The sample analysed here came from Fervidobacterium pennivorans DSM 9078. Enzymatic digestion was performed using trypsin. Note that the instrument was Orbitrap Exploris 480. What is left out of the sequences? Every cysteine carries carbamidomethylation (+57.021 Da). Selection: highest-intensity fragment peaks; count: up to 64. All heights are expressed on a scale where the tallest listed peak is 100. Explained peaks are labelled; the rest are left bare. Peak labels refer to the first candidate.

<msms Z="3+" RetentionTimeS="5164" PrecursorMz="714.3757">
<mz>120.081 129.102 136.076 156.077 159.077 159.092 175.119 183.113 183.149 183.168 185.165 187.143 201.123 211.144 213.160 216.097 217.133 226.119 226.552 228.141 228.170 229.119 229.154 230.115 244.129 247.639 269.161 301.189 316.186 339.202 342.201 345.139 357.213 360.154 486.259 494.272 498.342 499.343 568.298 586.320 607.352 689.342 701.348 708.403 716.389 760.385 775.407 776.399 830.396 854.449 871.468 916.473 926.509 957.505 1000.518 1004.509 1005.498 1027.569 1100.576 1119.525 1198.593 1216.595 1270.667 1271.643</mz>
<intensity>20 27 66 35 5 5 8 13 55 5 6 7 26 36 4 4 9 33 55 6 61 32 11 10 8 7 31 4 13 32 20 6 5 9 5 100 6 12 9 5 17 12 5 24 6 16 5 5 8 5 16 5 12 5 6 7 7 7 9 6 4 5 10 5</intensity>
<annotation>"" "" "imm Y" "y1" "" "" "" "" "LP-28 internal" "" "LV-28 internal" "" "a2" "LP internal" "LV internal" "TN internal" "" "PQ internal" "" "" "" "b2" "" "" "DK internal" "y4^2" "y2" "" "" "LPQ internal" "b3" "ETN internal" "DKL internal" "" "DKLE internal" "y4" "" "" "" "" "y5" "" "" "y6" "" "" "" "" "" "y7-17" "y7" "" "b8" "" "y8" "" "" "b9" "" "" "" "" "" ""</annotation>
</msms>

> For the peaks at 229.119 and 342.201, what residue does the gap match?
The spacing comes out at 113.082. That corresponds to leucine or isoleucine (L/I), residue mass 113.084.

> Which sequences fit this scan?
- LDLVDKLETNEYTLPQLH (almost certain)

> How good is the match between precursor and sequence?
Error in ppm: 0.0 (calculated m/z 714.3757).

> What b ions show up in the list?
b2, b3, b8 and b9.